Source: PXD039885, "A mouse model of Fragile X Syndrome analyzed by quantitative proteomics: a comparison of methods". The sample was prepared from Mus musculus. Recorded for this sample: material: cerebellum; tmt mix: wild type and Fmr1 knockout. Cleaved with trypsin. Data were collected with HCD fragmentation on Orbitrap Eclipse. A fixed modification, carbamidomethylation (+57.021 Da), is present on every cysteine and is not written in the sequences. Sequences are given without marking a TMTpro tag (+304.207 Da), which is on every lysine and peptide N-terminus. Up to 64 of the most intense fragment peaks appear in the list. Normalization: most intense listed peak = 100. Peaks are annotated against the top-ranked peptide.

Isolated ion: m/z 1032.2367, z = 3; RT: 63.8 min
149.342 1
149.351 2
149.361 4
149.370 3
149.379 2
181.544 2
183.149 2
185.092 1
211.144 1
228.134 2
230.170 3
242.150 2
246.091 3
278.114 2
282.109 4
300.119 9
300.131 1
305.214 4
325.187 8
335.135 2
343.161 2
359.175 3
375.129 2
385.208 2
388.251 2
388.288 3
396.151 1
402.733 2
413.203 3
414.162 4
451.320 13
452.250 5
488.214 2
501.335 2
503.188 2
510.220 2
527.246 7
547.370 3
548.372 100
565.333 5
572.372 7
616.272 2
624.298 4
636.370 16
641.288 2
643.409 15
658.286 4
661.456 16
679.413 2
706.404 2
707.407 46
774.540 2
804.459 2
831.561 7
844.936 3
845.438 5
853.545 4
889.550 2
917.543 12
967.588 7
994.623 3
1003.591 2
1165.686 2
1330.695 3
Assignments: y2 = 548.372, b4 = 707.407, b3 = 636.370, y3 = 661.456, b4-CH4SO = 643.409, y1 = 451.320, b6 = 917.543, int. PSD = 300.119, int. PIN = 325.187, int. PSDIN = 527.246, y5 = 831.561, b7-CH4SO = 967.588, b3-CH4SO = 572.372, b1 = 452.250, b2 = 565.333, int. PSDINM = 658.286, tag ion = 305.214, int. PINPSD = 624.298, int. NPSD = 414.162, b6-CH4SO = 853.545, int. PSD-H2O = 282.109, b10 = 1330.695, int. INM = 359.175, int. NM = 246.091, y6 = 994.623, int. PSDI = 413.203, y8 = 1165.686, a4 = 679.413, int. GNY = 335.135, y4 = 774.540, int. PI-CO = 183.149, a6 = 889.550, b2-CH4SO = 501.335, int. IN = 228.134, int. IQ = 242.150, int. NY = 278.114, int. DIN = 343.161, b5 = 804.459, int. PS = 185.092, int. QGN = 300.131, int. PI = 211.144
Assignment: M[Oxidation]LAAPINPSDINMIQGNYGLLPK
Confidence: 0.99
Chemical formula: C126[13C]14H230N30[15N]4O39S2; Error: +1.0 ppm; Explained intensity: 86%; Cleavages seen: 14 of 22; Source protein: Enoyl-[acyl-carrier-protein] reductase, mitochondrial (Mecr, Q9DCS3); Position in protein: 77-99; Taxon: Mus musculus; Neutral mass: 3093.688 Da; Order not shown by the fragments: N7-D10, I11-Q15, G16-N17